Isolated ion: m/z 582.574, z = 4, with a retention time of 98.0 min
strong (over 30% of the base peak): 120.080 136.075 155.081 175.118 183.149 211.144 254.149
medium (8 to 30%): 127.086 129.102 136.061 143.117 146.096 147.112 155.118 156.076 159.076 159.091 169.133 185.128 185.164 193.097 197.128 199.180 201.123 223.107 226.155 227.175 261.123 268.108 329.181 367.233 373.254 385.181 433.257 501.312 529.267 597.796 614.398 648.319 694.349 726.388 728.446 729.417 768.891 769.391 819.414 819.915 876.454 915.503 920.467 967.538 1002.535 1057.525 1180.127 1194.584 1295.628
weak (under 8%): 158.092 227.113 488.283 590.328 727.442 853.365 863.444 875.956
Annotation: 127.086 (a2), 155.081 (b2), 158.092 (y1-NH3), 159.076 (internal TG), 175.118 (y1), 183.149 (internal LP-CO), 185.128 (internal AI), 199.180 (internal LL-CO), 211.144 (internal LP), 226.155 (a3), 227.175 (internal LL), 254.149 (b3), 367.233 (b4), 373.254 (y3), 488.283 (y4), 529.267 (y9^2), 597.796 (y10^2), 648.319 (y11^2), 726.388 (y6), 768.891 (y14^2), 769.391 (y14^2+i), 819.414 (y15^2), 819.915 (y15^2+i), 863.444 (y7), 875.956 (y16^2), 920.467 (y8), 1057.525 (y9), 1194.584 (y10), 1295.628 (y11)
Candidates: {"[+26.0157]-AGVLPLLTGAITHHGHHTDVVR": "85%", "other": "15%"}
Mods: an acetaldehyde adduct on the N-terminus
Share of listed intensity explained: 57%
Backbone bonds with an ion: 15 of 21
Protein match: Armadillo repeat-containing protein 6 (ARMC6, Q6NXE6)
Position in protein: 219-240
Organism: Homo sapiens
Order not fixed by the main ion series: A1-G2, P5-L6, G9-I11, H17-T18

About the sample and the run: Sample origin: Homo sapiens. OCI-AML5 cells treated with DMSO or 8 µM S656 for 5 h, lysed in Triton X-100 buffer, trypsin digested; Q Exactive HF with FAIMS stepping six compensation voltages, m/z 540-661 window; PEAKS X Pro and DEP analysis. Sample conditions: strain: OCI-AML5; material: cells. Cleaved with trypsin. Peptides were fragmented with HCD and the spectra were recorded on Q Exactive HF.